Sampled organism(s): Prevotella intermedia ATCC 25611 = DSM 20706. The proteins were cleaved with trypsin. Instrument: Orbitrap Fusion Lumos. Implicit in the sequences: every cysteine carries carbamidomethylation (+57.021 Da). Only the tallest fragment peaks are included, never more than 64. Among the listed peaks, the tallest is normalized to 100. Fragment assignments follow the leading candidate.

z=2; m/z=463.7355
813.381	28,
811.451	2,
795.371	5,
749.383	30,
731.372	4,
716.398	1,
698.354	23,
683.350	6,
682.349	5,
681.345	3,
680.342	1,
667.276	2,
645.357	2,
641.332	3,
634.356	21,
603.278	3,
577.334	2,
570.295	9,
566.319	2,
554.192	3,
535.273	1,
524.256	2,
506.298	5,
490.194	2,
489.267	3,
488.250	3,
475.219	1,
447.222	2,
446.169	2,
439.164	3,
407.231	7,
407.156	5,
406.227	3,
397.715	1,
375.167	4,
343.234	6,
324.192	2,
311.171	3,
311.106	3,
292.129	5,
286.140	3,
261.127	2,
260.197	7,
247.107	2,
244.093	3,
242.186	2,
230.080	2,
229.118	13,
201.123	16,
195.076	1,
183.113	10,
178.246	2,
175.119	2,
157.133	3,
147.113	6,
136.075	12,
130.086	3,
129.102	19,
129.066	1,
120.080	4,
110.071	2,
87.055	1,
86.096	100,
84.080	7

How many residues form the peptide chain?
The peptide has 8 residues.

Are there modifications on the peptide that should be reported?
Yes, list deamidation on N2 and oxidation on M6.

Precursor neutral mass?
925.456 Da = 2 × (m/z − 1.00728).

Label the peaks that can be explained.
84.08: immonium K-17 | 86.10: immonium L/I | 129.07: GA internal | 129.10: y1-18 | 130.09: y1-17 | 136.08: immonium Y | 147.11: y1 | 201.12: a2 | 229.12: b2 | 242.19: y2-18 | 244.09: N[Deamidated]GA internal | 260.20: y2 | 261.13: M[Oxidation]L internal | 286.14: b3 | 292.13: GAY internal | 311.11: YM[Oxidation] internal | 343.23: y3-64 | 407.16: N[Deamidated]GAY internal | 407.23: y3 | 439.16: GAYM[Oxidation] internal | 506.30: y4-64 | 570.30: y4 | 577.33: y5-64 | 603.28: b6-64 | 634.36: y6-64 | 641.33: y5 | 667.28: b6 | 698.35: y6 | 749.38: y7-64 | 813.38: y7

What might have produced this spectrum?
IN[Deamidated]GAYM[Oxidation]LK
Reliability: 0.99

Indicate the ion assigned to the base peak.
mz=86.096; ion=immonium L/I; description=the immonium ion of leucine or isoleucine

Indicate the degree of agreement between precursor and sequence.
By calculation the m/z is 463.7362, which means an error of -1.6 ppm.